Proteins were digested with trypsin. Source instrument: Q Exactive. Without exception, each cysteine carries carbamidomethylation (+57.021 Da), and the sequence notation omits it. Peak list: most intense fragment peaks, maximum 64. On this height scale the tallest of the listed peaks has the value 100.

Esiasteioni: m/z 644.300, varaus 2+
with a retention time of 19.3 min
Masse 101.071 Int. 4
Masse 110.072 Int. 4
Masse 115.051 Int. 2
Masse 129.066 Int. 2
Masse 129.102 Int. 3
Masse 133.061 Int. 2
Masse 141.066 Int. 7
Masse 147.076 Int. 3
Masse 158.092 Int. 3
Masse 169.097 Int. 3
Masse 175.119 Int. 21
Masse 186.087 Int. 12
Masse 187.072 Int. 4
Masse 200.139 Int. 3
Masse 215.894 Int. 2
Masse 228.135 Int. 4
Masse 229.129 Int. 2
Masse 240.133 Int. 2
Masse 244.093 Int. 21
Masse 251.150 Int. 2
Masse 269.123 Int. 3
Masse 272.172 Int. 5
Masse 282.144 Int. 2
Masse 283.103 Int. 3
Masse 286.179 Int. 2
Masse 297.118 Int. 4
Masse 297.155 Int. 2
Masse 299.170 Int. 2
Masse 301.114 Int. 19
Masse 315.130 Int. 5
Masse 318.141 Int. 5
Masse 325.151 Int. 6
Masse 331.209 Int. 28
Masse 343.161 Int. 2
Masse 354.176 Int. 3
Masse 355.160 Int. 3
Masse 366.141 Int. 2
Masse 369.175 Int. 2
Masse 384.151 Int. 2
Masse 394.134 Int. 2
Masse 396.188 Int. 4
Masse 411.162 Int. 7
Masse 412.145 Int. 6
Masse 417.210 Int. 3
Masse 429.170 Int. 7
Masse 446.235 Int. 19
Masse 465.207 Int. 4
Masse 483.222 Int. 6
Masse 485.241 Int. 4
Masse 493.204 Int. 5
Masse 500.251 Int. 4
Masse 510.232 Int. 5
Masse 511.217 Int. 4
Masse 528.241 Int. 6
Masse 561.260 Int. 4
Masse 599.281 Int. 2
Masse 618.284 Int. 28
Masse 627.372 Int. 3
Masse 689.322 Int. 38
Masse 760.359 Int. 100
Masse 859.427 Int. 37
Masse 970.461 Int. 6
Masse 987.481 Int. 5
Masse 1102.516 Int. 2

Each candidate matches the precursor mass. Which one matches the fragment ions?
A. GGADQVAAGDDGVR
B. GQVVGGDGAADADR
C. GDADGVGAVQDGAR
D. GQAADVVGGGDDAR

A

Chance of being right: 99%
Marked peaks: 175.119 = y1+, 331.209 = y3+, 446.235 = y4+, 561.260 = y5+, 618.284 = y6+, 689.322 = y7+, 760.359 = y8+, 859.427 = y9+, 987.481 = y10+, 1102.516 = y11+, 115.051 = b2+, 186.087 = b3+, 301.114 = b4+, 429.170 = b5+, 528.241 = b6+, 599.281 = b7+, 970.461 = y10-NH3+, 485.241 = y10-H2O++, 283.103 = b4-H2O+, 411.162 = b5-H2O+, 412.145 = b5-NH3+, 510.232 = b6-H2O+, 511.217 = b6-NH3+, 158.092 = a3+, 129.066 = internal-GA, 187.072 = internal-AD, 200.139 = internal-QV-CO, 228.135 = internal-QV, 244.093 = internal-DQ, 299.170 = internal-QVA, 315.130 = internal-ADQ, 343.161 = internal-DQV, 101.071 = Imm-Q